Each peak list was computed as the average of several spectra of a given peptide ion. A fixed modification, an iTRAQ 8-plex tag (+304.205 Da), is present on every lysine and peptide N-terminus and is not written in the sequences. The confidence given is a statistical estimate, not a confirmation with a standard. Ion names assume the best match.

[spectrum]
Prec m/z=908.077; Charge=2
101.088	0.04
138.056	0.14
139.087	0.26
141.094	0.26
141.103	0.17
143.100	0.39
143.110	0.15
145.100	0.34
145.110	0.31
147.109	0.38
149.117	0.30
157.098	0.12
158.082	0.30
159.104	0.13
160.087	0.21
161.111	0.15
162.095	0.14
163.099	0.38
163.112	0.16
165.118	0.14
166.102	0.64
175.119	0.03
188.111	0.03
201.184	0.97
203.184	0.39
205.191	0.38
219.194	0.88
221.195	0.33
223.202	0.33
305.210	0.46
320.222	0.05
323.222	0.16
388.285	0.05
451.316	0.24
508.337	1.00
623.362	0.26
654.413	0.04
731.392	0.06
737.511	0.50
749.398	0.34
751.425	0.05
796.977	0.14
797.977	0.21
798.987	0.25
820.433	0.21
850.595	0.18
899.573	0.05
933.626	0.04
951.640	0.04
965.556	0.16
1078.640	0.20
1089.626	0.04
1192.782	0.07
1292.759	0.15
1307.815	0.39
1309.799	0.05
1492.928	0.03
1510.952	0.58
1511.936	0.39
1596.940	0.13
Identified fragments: {"y1": 451.316, "y2": 508.337, "y3": 623.362, "y4": 751.425, "y6": 965.556, "y7": 1078.640, "b1": 737.511, "b2": 850.595, "b3": 951.640, "b5": 1192.782, "b6": 1307.815, "b6²⁺": 654.413, "b3-H2O": 933.626, "intact tag": 305.210}
Peptide matches:
1. KITLQN[Deamidated]GK	secure
PTMs: deamidation on N6
Formula: C60[13C]21H143N20[15N]3O22
Source protein: Isocitrate dehydrogenase [NADP] (icd, P08200)

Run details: Sample from Escherichia coli. The data were collected using HCD fragmentation.